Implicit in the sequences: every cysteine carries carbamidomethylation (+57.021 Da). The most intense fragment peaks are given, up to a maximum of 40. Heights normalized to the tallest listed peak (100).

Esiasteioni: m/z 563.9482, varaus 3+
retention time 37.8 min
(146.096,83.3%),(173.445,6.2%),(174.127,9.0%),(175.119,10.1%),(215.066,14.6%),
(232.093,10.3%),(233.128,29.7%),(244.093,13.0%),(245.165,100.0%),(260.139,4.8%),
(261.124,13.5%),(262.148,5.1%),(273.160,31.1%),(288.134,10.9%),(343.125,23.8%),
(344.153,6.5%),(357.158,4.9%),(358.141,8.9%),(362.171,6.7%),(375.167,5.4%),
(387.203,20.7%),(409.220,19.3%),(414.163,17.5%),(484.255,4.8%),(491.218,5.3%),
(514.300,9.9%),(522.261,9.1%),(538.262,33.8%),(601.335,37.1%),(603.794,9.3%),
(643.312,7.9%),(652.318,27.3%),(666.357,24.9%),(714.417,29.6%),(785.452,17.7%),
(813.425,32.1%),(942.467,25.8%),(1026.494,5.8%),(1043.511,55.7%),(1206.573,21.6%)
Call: [+26.0157]-VFNPYTEFKEFSR
Conf.: strong, 90%
PTMs: an acetaldehyde adduct on the N-terminus
Calculated monoisotopic mass: 1688.8199 Da
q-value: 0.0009
Order not shown by the fragments: V1-F2
Ion assignments:
* 175.119 = y1
* 245.165 = a2
* 261.124 = y4-NH3²⁺
* 262.148 = y2
* 273.160 = b2
* 362.171 = internal PYT
* 375.167 = internal NPY
* 387.203 = b3
* 409.220 = y3
* 484.255 = b4
* 522.261 = y8²⁺
* 538.262 = y4
* 603.794 = y9²⁺
* 643.312 = y10-H2O²⁺
* 652.318 = y10²⁺
* 666.357 = y5
* 813.425 = y6
* 942.467 = y7
* 1026.494 = y8-NH3
* 1043.511 = y8
* 1206.573 = y9

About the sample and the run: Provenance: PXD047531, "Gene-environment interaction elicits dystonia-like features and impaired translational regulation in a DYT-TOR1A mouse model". The sample was prepared from Mus musculus. The sample: material: cerebral cortex; treatment: naive (no nerve injury); fraction: 5. Proteolysis was carried out with trypsin. Peptides were fragmented with HCD and the spectra were recorded on Orbitrap Fusion.